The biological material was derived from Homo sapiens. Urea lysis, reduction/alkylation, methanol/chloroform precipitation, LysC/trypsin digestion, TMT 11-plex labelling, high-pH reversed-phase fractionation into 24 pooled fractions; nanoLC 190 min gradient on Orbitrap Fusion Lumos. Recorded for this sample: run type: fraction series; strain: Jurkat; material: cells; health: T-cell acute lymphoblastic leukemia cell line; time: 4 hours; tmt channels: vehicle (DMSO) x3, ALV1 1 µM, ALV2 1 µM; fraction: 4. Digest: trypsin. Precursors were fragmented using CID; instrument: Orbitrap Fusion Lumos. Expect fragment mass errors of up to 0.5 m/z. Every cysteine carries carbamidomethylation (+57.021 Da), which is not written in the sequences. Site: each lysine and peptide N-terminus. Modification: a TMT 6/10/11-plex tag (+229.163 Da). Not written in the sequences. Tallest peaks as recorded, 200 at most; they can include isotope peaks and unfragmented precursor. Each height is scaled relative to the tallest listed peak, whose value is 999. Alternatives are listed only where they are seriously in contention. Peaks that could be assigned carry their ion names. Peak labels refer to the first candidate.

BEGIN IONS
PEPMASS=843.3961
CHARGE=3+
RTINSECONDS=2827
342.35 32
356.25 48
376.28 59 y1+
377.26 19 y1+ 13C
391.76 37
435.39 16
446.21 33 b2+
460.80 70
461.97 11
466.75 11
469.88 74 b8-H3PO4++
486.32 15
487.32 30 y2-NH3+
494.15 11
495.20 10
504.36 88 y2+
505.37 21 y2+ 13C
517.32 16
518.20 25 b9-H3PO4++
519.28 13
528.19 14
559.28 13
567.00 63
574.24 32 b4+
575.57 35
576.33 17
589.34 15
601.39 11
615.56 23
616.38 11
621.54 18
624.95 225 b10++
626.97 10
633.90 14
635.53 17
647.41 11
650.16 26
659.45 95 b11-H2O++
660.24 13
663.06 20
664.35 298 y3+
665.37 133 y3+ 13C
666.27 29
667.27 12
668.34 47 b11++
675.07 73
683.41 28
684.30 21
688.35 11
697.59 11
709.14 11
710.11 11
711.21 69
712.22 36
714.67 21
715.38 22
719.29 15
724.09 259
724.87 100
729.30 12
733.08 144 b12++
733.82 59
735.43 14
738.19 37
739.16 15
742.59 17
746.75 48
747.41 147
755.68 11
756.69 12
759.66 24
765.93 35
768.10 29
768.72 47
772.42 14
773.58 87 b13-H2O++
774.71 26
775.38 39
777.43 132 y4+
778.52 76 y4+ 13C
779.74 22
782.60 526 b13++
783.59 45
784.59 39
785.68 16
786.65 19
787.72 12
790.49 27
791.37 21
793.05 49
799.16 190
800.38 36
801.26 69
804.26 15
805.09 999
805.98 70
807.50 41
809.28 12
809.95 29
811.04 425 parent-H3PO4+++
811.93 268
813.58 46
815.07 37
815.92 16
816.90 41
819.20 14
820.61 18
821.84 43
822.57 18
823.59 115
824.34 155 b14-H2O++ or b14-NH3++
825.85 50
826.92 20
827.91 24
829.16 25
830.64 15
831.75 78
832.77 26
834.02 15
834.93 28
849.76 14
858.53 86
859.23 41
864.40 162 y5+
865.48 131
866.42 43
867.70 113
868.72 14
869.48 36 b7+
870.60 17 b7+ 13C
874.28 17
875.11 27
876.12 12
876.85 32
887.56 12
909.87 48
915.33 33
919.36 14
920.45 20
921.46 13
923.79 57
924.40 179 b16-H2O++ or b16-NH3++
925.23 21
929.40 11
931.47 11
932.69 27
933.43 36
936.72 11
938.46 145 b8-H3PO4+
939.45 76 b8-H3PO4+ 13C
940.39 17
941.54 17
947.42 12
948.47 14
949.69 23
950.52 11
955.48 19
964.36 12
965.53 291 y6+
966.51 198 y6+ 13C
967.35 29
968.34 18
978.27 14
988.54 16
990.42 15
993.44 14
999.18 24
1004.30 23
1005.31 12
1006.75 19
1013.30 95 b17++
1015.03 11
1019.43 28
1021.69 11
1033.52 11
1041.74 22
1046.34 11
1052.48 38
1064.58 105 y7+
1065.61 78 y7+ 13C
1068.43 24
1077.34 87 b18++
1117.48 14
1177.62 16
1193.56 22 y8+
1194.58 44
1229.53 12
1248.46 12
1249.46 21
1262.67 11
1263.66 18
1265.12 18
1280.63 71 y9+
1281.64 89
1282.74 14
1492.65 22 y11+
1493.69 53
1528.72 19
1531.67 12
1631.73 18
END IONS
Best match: SEAGHASS[Phospho]PDSEVTSLCQK
How sure: high, 85%
Close rivals: SEAGHAS[Phospho]SPDSEVTSLCQK (very low, 10%)
Localization is not certain.
Modifications: phosphorylation on S8
Calculated monoisotopic mass: 2527.1667 Da
Precursor error: -0.1 ppm
Cleavages seen: 13 of 18
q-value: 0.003
Protein match: Zinc finger CCHC domain-containing protein 8 (ZCCHC8, Q6NZY4)
Measured neutral mass: 2527.166 Da